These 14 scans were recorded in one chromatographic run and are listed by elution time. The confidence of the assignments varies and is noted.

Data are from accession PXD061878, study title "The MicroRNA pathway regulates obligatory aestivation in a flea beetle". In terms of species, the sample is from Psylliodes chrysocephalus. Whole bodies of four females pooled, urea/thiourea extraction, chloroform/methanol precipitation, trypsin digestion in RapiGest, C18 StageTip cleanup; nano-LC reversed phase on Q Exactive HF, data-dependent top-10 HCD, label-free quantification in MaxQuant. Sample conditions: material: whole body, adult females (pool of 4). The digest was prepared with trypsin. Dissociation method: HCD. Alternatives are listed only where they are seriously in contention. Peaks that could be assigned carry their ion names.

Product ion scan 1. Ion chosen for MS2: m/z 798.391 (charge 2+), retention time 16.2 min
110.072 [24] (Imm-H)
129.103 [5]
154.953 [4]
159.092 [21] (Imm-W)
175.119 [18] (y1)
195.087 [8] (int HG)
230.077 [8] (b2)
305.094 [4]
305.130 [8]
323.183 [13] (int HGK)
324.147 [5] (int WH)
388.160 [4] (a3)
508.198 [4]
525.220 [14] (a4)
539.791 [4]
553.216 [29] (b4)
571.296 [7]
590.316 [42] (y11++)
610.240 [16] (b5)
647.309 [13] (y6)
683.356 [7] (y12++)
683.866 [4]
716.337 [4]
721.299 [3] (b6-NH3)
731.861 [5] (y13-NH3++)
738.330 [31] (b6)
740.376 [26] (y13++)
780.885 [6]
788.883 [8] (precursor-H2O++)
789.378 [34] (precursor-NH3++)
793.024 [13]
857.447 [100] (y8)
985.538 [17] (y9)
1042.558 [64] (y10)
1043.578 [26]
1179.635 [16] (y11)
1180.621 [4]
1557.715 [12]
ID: DNWHGKPLGAQSER picked at isotope +1 (99%)

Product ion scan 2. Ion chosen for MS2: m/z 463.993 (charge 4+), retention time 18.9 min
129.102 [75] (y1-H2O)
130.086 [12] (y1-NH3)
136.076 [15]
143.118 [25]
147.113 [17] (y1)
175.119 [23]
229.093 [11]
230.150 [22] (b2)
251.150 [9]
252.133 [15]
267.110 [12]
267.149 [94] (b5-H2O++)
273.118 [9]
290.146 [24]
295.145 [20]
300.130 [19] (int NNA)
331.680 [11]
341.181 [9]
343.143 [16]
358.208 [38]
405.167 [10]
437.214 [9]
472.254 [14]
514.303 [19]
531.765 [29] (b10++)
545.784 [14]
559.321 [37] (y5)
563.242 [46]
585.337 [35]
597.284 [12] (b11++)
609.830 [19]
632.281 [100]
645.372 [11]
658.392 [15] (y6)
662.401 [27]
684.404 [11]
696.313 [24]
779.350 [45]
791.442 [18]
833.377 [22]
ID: TKPSHPPTSEMVNNAIK picked at isotope +2 (90%)

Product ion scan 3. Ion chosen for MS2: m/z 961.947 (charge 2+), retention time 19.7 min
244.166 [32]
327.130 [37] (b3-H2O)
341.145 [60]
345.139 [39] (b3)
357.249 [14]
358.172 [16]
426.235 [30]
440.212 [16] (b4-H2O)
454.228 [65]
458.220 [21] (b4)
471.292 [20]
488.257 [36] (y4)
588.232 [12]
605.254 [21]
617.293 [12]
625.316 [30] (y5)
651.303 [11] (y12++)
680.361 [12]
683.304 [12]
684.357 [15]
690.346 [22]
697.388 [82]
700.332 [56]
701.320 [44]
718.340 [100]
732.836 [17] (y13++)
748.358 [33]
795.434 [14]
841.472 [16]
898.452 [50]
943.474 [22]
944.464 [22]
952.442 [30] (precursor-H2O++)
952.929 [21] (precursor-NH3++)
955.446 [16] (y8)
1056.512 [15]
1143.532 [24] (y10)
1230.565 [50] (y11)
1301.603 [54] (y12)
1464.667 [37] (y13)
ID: ESQLYASSTC[+57.0215]GLHGQQR picked at isotope +1 (99%)

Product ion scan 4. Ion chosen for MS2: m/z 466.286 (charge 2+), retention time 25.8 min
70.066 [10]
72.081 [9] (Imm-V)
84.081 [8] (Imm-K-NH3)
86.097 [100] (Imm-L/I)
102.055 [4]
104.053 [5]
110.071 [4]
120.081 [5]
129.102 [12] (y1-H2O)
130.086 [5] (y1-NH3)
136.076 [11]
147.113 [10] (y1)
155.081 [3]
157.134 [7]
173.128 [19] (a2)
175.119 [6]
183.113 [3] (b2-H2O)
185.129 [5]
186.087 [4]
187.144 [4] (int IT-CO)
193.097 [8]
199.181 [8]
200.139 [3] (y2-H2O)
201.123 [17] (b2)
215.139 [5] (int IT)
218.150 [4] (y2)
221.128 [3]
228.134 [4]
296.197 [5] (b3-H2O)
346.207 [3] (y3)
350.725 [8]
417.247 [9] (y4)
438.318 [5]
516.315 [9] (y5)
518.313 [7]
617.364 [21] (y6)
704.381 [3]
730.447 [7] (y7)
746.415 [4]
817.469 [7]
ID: LSITVAQAK picked at isotope +1 (99%)

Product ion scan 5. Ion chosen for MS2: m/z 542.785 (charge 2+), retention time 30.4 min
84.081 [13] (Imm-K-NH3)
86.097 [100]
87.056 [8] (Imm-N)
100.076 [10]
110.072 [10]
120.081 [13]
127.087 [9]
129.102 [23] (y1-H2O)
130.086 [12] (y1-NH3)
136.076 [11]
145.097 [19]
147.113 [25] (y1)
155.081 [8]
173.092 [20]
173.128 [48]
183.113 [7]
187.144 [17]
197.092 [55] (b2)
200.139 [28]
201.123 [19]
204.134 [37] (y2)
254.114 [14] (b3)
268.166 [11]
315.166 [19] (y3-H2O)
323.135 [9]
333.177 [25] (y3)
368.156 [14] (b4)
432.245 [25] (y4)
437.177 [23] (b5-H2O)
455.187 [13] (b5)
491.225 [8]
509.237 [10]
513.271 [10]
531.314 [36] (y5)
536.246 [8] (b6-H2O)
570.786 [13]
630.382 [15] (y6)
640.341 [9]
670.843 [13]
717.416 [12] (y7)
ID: VN[-17.0265]GNSVVVEGK (70%)

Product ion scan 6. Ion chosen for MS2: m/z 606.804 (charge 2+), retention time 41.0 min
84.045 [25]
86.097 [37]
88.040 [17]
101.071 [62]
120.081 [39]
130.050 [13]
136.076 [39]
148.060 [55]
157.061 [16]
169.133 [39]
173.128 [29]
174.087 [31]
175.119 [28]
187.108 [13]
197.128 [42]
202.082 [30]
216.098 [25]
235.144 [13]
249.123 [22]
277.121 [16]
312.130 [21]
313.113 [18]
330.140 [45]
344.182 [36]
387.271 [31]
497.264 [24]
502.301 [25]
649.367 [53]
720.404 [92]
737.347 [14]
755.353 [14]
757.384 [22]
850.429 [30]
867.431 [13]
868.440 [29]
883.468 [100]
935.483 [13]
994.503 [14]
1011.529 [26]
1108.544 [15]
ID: unknown

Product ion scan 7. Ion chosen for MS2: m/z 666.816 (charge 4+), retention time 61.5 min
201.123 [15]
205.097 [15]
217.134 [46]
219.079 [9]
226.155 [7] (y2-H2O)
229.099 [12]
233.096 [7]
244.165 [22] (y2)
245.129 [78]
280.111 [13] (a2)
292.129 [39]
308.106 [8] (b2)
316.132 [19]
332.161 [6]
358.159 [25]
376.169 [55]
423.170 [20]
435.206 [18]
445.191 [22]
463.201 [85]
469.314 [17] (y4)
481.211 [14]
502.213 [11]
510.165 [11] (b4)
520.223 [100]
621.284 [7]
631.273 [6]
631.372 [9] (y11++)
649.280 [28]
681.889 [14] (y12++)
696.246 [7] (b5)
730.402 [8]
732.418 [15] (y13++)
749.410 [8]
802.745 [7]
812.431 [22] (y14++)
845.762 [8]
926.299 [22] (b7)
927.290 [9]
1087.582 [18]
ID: C[+57.0215]FSDWDDIC[+57.0215]TTLDLNSHLPKPK picked at isotope +2 (90%)

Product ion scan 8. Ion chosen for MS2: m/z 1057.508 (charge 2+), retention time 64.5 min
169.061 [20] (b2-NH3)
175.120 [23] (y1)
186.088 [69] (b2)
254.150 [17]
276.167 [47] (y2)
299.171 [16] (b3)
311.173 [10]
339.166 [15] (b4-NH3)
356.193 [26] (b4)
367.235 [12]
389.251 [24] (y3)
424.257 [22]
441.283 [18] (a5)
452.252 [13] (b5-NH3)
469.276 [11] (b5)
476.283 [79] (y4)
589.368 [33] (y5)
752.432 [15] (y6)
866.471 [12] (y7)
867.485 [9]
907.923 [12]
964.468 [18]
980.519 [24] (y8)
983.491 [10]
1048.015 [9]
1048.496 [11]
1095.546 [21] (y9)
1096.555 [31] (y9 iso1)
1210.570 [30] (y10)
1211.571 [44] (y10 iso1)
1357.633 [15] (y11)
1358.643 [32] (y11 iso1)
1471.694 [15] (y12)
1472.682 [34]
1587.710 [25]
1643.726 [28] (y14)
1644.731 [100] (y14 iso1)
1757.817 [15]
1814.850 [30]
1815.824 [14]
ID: GQLGLGDNFDDNNYLSITR picked at isotope +2 (75%) or GQLGLGDN[+0.9840]FDDNNYLSITR picked at isotope +1 (25%)
Either deamidation, or the instrument picked a heavier isotope.

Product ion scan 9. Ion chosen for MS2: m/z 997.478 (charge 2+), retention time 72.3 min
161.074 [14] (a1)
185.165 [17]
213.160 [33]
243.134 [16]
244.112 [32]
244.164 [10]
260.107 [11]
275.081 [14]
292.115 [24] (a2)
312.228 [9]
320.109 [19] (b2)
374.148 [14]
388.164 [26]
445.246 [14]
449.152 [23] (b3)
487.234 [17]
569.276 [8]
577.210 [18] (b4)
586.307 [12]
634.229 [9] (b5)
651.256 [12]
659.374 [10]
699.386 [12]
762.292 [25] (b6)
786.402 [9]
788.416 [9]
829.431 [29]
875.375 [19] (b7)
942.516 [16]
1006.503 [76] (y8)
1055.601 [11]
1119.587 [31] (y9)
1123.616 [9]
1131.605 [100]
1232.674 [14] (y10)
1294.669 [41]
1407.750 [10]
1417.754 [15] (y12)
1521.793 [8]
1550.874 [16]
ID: [+57.0215]-MMEQGQILPQEFNMLK (40%)

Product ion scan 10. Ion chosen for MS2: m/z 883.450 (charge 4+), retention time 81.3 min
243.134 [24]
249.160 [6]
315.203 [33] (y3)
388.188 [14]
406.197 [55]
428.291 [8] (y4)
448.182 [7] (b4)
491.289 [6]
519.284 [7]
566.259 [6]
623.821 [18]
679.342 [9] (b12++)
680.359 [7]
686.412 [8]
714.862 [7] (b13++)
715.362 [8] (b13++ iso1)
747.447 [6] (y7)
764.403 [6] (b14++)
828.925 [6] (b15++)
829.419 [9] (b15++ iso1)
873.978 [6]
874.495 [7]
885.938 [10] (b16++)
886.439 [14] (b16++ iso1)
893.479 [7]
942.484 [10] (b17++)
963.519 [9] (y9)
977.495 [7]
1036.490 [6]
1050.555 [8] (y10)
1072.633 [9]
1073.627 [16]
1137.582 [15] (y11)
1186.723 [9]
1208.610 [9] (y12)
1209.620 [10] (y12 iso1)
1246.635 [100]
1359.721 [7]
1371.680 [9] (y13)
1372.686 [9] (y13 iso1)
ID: ISC[+57.0215]SEATRPLLEAVENLC[+57.0215]IYASSSEFATLPAK picked at isotope +3 (90%)

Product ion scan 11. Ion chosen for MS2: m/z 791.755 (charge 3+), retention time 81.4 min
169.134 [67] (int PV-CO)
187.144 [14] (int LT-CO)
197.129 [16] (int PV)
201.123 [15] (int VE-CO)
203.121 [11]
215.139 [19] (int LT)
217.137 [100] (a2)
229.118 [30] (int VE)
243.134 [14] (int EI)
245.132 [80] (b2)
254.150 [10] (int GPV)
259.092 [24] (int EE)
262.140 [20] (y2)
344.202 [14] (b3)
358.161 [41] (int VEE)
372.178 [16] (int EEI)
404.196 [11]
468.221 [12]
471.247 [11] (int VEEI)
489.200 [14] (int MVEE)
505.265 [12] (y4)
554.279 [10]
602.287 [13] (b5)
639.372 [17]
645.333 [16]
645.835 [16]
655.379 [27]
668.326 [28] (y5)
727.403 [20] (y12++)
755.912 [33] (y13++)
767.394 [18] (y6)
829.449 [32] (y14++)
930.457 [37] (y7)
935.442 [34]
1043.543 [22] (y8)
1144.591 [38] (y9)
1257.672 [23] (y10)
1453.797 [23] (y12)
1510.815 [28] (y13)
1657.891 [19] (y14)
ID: IMVEEIFGPVLTIYVYKDDK picked at isotope +1 (99%)

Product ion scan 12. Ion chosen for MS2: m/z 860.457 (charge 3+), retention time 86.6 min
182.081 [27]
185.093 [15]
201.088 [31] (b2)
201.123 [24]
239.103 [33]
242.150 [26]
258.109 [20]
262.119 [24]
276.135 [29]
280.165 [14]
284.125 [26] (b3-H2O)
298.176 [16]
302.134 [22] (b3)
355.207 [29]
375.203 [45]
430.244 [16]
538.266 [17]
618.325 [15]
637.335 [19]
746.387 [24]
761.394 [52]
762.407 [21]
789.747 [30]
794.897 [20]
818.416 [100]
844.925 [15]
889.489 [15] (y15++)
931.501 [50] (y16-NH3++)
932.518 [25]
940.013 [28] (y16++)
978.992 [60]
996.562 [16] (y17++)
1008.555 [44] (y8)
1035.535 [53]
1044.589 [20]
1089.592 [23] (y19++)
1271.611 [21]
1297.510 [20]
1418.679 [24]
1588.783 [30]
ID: AETVDAITGIWVDAKPFLTDFLR picked at isotope +1 (90%)

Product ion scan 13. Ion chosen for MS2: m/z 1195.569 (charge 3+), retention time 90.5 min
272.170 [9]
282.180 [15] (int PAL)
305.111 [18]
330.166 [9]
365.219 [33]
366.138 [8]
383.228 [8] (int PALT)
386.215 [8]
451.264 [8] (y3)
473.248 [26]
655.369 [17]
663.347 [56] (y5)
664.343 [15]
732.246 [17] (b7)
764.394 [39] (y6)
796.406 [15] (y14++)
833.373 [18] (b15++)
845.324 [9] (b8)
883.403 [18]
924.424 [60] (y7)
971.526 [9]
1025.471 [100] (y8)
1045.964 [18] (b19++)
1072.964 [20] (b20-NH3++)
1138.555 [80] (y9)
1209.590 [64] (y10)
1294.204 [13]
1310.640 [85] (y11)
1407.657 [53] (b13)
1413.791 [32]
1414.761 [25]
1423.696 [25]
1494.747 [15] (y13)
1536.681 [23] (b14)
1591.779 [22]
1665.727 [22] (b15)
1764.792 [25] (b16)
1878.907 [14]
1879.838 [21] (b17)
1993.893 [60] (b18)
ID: C[+39.9949]VESSEGILQHAIEEVDNPALTALTC[+57.0215]TPDYLR (65%)

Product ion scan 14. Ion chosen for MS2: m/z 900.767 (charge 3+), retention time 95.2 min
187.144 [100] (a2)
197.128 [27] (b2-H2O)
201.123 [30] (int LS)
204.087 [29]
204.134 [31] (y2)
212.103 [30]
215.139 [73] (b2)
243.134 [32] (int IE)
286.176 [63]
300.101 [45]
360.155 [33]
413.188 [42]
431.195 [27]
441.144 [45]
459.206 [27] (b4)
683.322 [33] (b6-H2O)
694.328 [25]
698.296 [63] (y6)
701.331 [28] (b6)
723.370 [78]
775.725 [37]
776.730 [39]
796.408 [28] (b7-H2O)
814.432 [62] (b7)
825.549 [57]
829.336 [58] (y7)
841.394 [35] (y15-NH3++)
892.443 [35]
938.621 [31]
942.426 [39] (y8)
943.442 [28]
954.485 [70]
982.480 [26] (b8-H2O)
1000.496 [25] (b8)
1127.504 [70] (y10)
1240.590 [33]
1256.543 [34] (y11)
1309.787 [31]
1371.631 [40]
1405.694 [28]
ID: TIEDIELWLSEIEGQLMSEDYGK picked at isotope +2 (99%)